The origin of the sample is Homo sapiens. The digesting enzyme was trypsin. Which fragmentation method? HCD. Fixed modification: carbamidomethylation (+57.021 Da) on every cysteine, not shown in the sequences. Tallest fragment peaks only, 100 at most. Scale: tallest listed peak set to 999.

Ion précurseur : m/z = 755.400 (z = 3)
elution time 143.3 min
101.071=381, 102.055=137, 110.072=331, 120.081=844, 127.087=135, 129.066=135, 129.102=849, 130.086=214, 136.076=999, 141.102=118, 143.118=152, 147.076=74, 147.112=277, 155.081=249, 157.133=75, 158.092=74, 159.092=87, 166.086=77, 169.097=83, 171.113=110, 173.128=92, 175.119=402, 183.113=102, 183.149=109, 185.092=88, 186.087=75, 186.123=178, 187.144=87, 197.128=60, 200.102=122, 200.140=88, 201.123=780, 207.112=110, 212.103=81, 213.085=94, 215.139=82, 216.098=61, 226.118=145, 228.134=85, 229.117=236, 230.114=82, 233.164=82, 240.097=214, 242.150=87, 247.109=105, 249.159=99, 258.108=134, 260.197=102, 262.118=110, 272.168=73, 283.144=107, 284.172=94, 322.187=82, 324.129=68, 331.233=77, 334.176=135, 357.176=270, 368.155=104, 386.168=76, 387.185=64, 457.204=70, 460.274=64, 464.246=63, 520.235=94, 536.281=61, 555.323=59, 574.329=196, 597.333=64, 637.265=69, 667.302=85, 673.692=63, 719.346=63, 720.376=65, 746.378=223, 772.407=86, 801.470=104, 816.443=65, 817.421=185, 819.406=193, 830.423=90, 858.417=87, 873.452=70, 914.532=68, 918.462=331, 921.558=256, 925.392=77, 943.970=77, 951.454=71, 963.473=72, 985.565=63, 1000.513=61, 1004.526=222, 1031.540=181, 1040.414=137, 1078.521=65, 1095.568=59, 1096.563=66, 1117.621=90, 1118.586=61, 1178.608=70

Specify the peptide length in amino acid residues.
The peptide has 20 residues.

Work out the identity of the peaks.
y1+ +K: 147.112
y2+ +L: 260.197
y3+ +A: 331.233
y4+ +E: 460.274
y7+ +TEE: 819.406
y9+ +GK: 1004.526
y15++: 816.443
b2+ +DI: 229.117
b3+ +Q: 357.176
b4+ +Y: 520.235
b8+: 963.473
y1-H2O+: 129.102
y1-NH3+: 130.086
a2+: 201.123
int(ALG): 242.150
int(DSLA): 387.185
Imm-Q: 101.071
Imm-E: 102.055
Imm-Y: 136.076

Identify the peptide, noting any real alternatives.
DIQYLKDSLALGKTEEEALK (confidence 90%)

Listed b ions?
b2, b3, b4 and b8.